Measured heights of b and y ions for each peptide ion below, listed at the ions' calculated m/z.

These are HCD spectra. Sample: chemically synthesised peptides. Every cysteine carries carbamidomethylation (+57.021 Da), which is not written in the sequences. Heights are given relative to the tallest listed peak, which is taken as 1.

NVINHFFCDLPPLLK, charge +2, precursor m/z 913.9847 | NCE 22
BEGIN PEAKS
mz=147.113 int=0.169 y1
mz=214.119 int=0.251 b2
mz=260.197 int=0.206 y2
mz=327.203 int=0.152 b3
mz=441.246 int=0.067 b4
mz=470.334 int=0.171 y4
mz=567.386 int=1.000 y5
mz=578.305 int=0.204 b5
mz=679.322 int=0.069 b11^2+
mz=680.471 int=0.787 y6
mz=693.866 int=0.135 y11^2+
mz=725.373 int=0.296 b6
mz=727.848 int=0.078 b12^2+
mz=750.887 int=0.298 y12^2+
mz=784.390 int=0.094 b13^2+
mz=807.429 int=0.481 y13^2+
mz=840.932 int=0.138 b14^2+
mz=856.963 int=0.101 y14^2+
mz=872.441 int=0.109 b7
mz=955.528 int=0.129 y8
mz=1102.597 int=0.206 y9
mz=1147.499 int=0.568 b9
mz=1249.665 int=0.259 y10
mz=1260.583 int=0.796 b10
mz=1357.636 int=0.075 b11
mz=1386.724 int=0.155 y11
mz=1500.767 int=0.153 y12
mz=1567.773 int=0.106 b13
END PEAKS

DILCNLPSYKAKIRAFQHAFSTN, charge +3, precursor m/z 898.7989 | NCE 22
BEGIN PEAKS
mz=133.061 int=0.078 y1
mz=229.118 int=0.259 b2
mz=321.140 int=0.123 y3
mz=342.202 int=0.208 b3
mz=616.276 int=0.145 b5
mz=729.360 int=0.289 b6
mz=983.518 int=1.000 y17^2+
mz=1040.060 int=0.212 y18^2+
mz=1078.575 int=0.176 b18^2+
mz=1097.082 int=0.208 y19^2+
mz=1114.094 int=0.195 b19^2+
mz=1177.097 int=0.409 y20^2+
mz=1233.639 int=0.138 y21^2+
END PEAKS

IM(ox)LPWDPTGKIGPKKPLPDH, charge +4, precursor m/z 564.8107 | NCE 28
BEGIN PEAKS
mz=156.077 int=0.425 y1
mz=261.127 int=0.671 b2
mz=271.104 int=0.025 y2
mz=289.650 int=0.125 y5^2+
mz=353.698 int=0.054 y6^2+
mz=368.156 int=0.204 y3
mz=374.211 int=0.302 b3
mz=429.591 int=0.008 y12^3+
mz=466.272 int=0.011 y8^2+
mz=471.264 int=0.023 b4
mz=481.241 int=0.017 y4
mz=494.782 int=0.037 y9^2+
mz=495.624 int=0.714 y14^3+
mz=533.967 int=0.028 y15^3+
mz=551.324 int=0.044 y10^2+
mz=560.316 int=0.108 b15^3+
mz=578.293 int=0.210 y5
mz=578.297 int=0.210 b10^2+
mz=595.993 int=0.029 y16^3+
mz=615.372 int=0.008 y11^2+
mz=628.344 int=1.000 y17^3+
mz=643.883 int=0.108 y12^2+
mz=657.343 int=0.027 b5
mz=666.039 int=0.534 y18^3+
mz=694.406 int=0.097 y13^2+
mz=706.388 int=0.025 y6
mz=715.050 int=0.059 y19^3+
mz=742.933 int=0.385 y14^2+
mz=772.370 int=0.091 b6
mz=800.446 int=0.155 y15^2+
mz=839.971 int=0.014 b15^2+
mz=893.486 int=0.103 y16^2+
mz=931.536 int=0.012 y8
mz=942.012 int=0.098 y17^2+
mz=988.557 int=0.022 y9
mz=1101.641 int=0.009 y10
END PEAKS

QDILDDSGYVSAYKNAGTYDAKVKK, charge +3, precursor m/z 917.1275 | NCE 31
BEGIN PEAKS
mz=244.093 int=1.000 b2
mz=275.208 int=0.254 y2
mz=357.177 int=0.685 b3
mz=374.276 int=0.153 y3
mz=470.261 int=0.137 b4
mz=502.371 int=0.124 y4
mz=573.408 int=0.406 y5
mz=661.875 int=0.093 y12^2+
mz=822.441 int=0.208 y15^2+
mz=871.975 int=0.116 y16^2+
mz=953.507 int=0.106 y17^2+
mz=1009.568 int=0.196 y9
mz=1025.534 int=0.228 y19^2+
mz=1083.047 int=0.162 y20^2+
mz=1140.561 int=0.431 y21^2+
mz=1194.648 int=0.295 y11
mz=1322.743 int=0.157 y12
mz=1643.875 int=0.101 y15
END PEAKS

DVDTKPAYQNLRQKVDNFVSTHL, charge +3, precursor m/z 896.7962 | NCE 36
BEGIN PEAKS
mz=132.102 int=0.009 y1
mz=215.103 int=0.438 b2
mz=269.161 int=1.000 y2
mz=330.130 int=0.525 b3
mz=352.192 int=0.027 y6^2+
mz=370.208 int=0.198 y3
mz=431.177 int=0.269 b4
mz=457.241 int=0.321 y4
mz=556.309 int=0.093 y5
mz=656.325 int=0.048 b6
mz=703.377 int=0.046 y6
mz=722.389 int=0.018 y12^2+
mz=765.389 int=0.043 b13^2+
mz=817.420 int=0.097 y7
mz=829.436 int=0.038 b14^2+
mz=835.952 int=0.024 y14^2+
mz=878.971 int=0.027 b15^2+
mz=932.447 int=0.073 y8
mz=936.484 int=0.035 b16^2+
mz=981.513 int=0.042 y16^2+
mz=1017.032 int=0.049 y17^2+
mz=1065.558 int=0.655 y18^2+
mz=1067.040 int=0.075 b18^2+
mz=1129.606 int=0.058 y19^2+
mz=1180.130 int=0.028 y20^2+
mz=1237.643 int=0.023 y21^2+
END PEAKS

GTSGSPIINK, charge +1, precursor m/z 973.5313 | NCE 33
BEGIN PEAKS
mz=147.113 int=0.072 y1
mz=261.156 int=0.413 y2
mz=374.240 int=0.554 y3
mz=390.162 int=0.180 b5
mz=487.215 int=0.141 b6
mz=584.377 int=1.000 y5
mz=600.299 int=0.349 b7
mz=671.409 int=0.107 y6
mz=713.383 int=0.205 b8
mz=728.430 int=0.065 y7
mz=815.462 int=0.087 y8
mz=827.426 int=0.043 b9
END PEAKS

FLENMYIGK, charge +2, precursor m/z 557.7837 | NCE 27
BEGIN PEAKS
mz=147.113 int=0.037 y1
mz=204.134 int=0.173 y2
mz=261.160 int=0.298 b2
mz=317.218 int=0.109 y3
mz=390.202 int=0.039 b3
mz=480.282 int=0.091 y4
mz=484.250 int=0.050 y8^2+
mz=504.245 int=0.005 b4
mz=611.322 int=0.067 y5
mz=635.286 int=0.006 b5
mz=725.365 int=0.261 y6
mz=798.349 int=0.016 b6
mz=854.408 int=1.000 y7
mz=967.492 int=0.204 y8
END PEAKS

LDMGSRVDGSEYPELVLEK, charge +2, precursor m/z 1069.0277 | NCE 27
BEGIN PEAKS
mz=147.113 int=0.150 y1
mz=276.155 int=0.179 y2
mz=389.239 int=0.433 y3
mz=768.835 int=0.498 b14^2+
mz=817.425 int=0.156 y14^2+
mz=825.377 int=0.521 b15^2+
mz=827.487 int=0.284 y7
mz=874.409 int=0.361 b8
mz=954.972 int=1.000 y17^2+
mz=995.975 int=0.163 b18^2+
mz=1310.568 int=0.760 b12
mz=1536.663 int=0.240 b14
mz=1649.748 int=0.271 b15
mz=1748.816 int=0.341 b16
END PEAKS

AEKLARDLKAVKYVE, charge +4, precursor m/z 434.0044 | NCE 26
BEGIN PEAKS
mz=148.060 int=0.604 y1
mz=201.087 int=0.172 b2
mz=247.129 int=0.058 y2
mz=319.181 int=0.016 y5^2+
mz=329.182 int=0.009 b3
mz=335.206 int=0.019 b6^2+
mz=342.542 int=0.077 b9^3+
mz=354.700 int=0.043 y6^2+
mz=366.221 int=0.141 b10^3+
mz=392.719 int=1.000 b7^2+
mz=399.243 int=0.056 b11^3+
mz=410.192 int=0.018 y3
mz=418.747 int=0.079 y7^2+
mz=431.250 int=0.019 y11^3+
mz=441.942 int=0.054 b12^3+
mz=442.266 int=0.071 b4
mz=449.261 int=0.048 b8^2+
mz=468.945 int=0.059 y12^3+
mz=475.289 int=0.506 y8^2+
mz=496.296 int=0.341 b13^3+
mz=511.643 int=0.431 y13^3+
mz=513.303 int=0.188 b5
mz=513.309 int=0.188 b9^2+
mz=529.319 int=0.666 b14^3+
mz=538.287 int=0.153 y4
mz=548.827 int=0.059 b10^2+
mz=554.658 int=0.203 y14^3+
mz=598.362 int=0.053 b11^2+
mz=637.356 int=0.122 y5
mz=646.372 int=0.014 y11^2+
mz=662.409 int=0.083 b12^2+
mz=702.914 int=0.043 y12^2+
mz=708.393 int=0.174 y6
mz=743.941 int=0.071 b13^2+
mz=784.431 int=0.031 b7
mz=836.488 int=0.009 y7
mz=897.515 int=0.020 b8
mz=1195.716 int=0.007 b11
END PEAKS

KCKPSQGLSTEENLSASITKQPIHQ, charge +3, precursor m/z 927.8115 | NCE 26
BEGIN PEAKS
mz=147.076 int=0.519 y1
mz=284.135 int=1.000 y2
mz=289.133 int=0.405 b2
mz=417.228 int=0.371 b3
mz=494.272 int=0.627 y4
mz=730.346 int=0.355 b13^2+
mz=750.426 int=0.250 y6
mz=786.888 int=0.559 b14^2+
mz=830.404 int=0.411 b15^2+
mz=851.473 int=0.602 y7
mz=865.923 int=0.312 b16^2+
mz=909.439 int=0.521 b17^2+
mz=965.981 int=0.239 b18^2+
mz=1016.504 int=0.266 b19^2+
mz=1051.589 int=0.519 y9
mz=1080.552 int=0.245 b20^2+
mz=1122.627 int=0.257 y10
mz=1144.581 int=0.423 b21^2+
mz=1183.103 int=0.867 y22^2+
mz=1209.659 int=0.389 y11
mz=1249.650 int=0.435 b23^2+
END PEAKS

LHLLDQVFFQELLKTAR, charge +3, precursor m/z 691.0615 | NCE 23
BEGIN PEAKS
mz=175.119 int=0.012 y1
mz=251.150 int=0.488 b2
mz=347.204 int=0.017 y3
mz=351.237 int=0.011 y6^2+
mz=364.234 int=0.214 b3
mz=475.299 int=0.030 y4
mz=477.318 int=0.049 b4
mz=553.322 int=0.029 y9^2+
mz=588.383 int=0.035 y5
mz=592.345 int=0.037 b5
mz=626.856 int=0.049 y10^2+
mz=676.390 int=0.042 y11^2+
mz=685.859 int=0.019 b11^2+
mz=720.404 int=0.028 b6
mz=740.420 int=0.088 y12^2+
mz=797.933 int=0.180 y13^2+
mz=798.943 int=0.044 b13^2+
mz=819.472 int=0.046 b7
mz=830.509 int=0.033 y7
mz=854.475 int=0.384 y14^2+
mz=911.017 int=1.000 y15^2+
mz=958.568 int=0.012 y8
mz=966.541 int=0.040 b8
mz=1105.636 int=0.015 y9
END PEAKS

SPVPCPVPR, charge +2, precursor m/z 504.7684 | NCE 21
BEGIN PEAKS
mz=175.119 int=0.002 y1
mz=185.092 int=0.132 b2
mz=272.172 int=0.021 y2
mz=284.160 int=0.454 b3
mz=314.665 int=0.008 y5^2+
mz=363.192 int=0.639 y6^2+
mz=381.213 int=0.011 b4
mz=412.726 int=0.203 y7^2+
mz=461.252 int=0.033 y8^2+
mz=468.293 int=0.059 y4
mz=541.244 int=0.018 b5
mz=628.324 int=0.028 y5
mz=725.376 int=1.000 y6
mz=737.365 int=0.013 b7
mz=824.445 int=0.056 y7
END PEAKS

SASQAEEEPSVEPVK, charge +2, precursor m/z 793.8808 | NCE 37
BEGIN PEAKS
mz=147.113 int=0.238 y1
mz=159.076 int=0.409 b2
mz=246.108 int=0.084 b3
mz=246.181 int=0.094 y2
mz=343.234 int=1.000 y3
mz=374.167 int=0.055 b4
mz=378.219 int=0.020 y7^2+
mz=445.204 int=0.078 b5
mz=472.277 int=0.214 y4
mz=571.345 int=0.070 y5
mz=574.247 int=0.018 b6
mz=658.377 int=0.058 y6
mz=703.289 int=0.011 b7
mz=755.430 int=0.742 y7
mz=884.472 int=0.130 y8
mz=1013.515 int=0.150 y9
mz=1142.558 int=0.156 y10
mz=1213.595 int=0.225 y11
mz=1341.653 int=0.007 y12
mz=1428.685 int=0.014 y13
END PEAKS